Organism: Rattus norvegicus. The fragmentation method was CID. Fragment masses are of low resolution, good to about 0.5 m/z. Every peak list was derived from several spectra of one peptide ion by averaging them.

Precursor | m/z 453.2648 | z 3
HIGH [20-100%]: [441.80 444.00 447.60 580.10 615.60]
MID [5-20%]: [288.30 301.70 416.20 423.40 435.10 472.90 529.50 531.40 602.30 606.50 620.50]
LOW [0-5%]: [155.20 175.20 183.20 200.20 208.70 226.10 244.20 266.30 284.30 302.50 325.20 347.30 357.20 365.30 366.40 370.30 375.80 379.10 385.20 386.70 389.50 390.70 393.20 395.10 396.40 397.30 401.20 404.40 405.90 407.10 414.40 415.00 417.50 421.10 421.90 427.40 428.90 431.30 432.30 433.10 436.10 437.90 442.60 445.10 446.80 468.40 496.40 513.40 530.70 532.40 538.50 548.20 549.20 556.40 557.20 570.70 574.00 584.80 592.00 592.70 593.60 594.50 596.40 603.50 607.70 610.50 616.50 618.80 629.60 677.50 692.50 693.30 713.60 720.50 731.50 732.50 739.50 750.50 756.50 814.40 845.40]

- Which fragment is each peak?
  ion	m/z
y2	288.30
y3++	208.70
y4	531.40
y5++	301.70
y7++	423.40
y8++	472.90
y9++	529.50
y10++	580.10
y11++	615.60
b2	200.20
b7	756.50
y11-H2O++	606.50
precursor-H2O+++	447.60
y4 iso1	532.40

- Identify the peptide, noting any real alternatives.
  KATLVNEADKLR
Certainty: 99%